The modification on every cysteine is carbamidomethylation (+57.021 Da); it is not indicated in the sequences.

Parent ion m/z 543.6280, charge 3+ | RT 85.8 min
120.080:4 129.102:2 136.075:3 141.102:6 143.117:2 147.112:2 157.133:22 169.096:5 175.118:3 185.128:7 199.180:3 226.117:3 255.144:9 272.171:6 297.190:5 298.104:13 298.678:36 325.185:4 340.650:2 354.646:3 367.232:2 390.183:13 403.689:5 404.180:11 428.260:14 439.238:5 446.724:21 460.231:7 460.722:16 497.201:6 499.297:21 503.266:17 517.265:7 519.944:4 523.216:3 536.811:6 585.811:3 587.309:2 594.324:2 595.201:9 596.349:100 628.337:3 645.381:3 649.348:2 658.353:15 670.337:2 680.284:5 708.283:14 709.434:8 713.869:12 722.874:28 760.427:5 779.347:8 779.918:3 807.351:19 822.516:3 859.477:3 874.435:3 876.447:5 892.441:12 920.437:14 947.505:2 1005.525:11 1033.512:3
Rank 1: ALEGADIVIIPAGVPR with a calcium ion in place of two protons (+37.947 Da); the site is not settled
Assignment confidence: 0.45
Alternative assignments: ALEGADLVIIPAGVPR and a calcium ion in place of two protons (+37.947 Da), position not fixed by the fragments (0.45)
The I/L forms fit the peaks equally well.
Measured neutral mass: 1627.862 Da
Assignments (best match):
int(PA-CO) 141.102
a2 157.133
int(PA) 169.096
y1 175.118
b2 185.128
int(PAG) 226.117
y2-NH3 255.144
y2 272.171
y6++ 298.678
int(PAGV) 325.185
y4 428.260
y13+++ 439.238
y5 499.297
y15+++ 519.944
y11-NH3++ 585.811
y11++ 594.324
b6 595.201
y6 596.349
y13-H2O++ 649.348
y13++ 658.353
b7 708.283
y7 709.434
y14-H2O++ 713.869
y14++ 722.874
b8 807.351
y8 822.516
a9 892.441
b9 920.437
a10 1005.525
b10 1033.512

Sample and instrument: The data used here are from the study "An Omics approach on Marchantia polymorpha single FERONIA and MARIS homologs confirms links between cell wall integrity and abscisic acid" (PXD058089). Source organism: Marchantia polymorpha. Sample details: run type: fraction series; material: thallus with rhizoids; pooled conditions: Tak-1, Tak-2, Mpfer-1, Mpmri-1; extract: strong cation exchange fractionation; fraction: SCX fraction 6. The proteins were cleaved with trypsin. Instrument used: Q Exactive Plus. Fragmentation used: HCD.